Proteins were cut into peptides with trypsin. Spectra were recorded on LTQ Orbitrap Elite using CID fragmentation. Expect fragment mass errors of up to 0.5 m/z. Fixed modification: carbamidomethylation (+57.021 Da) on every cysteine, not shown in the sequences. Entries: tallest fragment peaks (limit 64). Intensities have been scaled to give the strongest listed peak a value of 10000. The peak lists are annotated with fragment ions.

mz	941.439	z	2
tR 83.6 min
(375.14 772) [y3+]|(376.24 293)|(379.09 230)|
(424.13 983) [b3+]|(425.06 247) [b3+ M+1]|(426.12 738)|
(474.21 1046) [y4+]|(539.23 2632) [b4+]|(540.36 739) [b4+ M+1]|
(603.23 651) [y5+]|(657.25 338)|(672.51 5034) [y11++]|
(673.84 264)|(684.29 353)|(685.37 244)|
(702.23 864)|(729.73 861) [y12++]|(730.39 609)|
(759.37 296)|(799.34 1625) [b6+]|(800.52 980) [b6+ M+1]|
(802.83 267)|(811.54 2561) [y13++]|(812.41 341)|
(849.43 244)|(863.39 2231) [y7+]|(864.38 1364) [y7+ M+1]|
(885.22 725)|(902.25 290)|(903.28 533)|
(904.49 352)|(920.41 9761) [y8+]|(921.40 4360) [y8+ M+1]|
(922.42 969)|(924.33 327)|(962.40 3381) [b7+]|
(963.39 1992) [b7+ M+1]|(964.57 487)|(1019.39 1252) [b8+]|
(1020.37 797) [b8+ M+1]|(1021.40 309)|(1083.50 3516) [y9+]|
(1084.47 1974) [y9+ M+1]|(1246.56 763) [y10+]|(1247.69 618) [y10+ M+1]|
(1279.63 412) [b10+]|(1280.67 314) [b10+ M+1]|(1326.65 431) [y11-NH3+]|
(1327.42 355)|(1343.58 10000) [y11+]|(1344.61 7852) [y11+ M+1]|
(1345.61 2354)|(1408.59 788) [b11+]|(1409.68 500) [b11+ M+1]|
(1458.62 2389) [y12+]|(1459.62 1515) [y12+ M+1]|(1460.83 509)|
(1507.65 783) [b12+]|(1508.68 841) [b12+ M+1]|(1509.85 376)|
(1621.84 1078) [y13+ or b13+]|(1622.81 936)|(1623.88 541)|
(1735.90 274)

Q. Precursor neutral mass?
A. The m/z less the proton mass (1.00728), all multiplied by 2, is 1880.863 Da.

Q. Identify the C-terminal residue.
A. It is lysine (K).

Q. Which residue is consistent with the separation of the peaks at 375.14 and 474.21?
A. The spacing of 99.07 matches valine (V), whose residue mass is 99.07.

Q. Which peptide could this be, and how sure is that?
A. IFYDPYYGPYEVNNK 0.99

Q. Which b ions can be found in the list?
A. b3, b4, b6, b7, b8, b10, b11 and b12.

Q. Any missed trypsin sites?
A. Zero.

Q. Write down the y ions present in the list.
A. y3, y4, y5, y7, y8, y9, y10, y11, y12 and y13.

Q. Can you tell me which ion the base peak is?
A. m/z 1343.58 corresponds to y11+, i.e. the last 11 residues (PYYGPYEVNNK), charge 1+.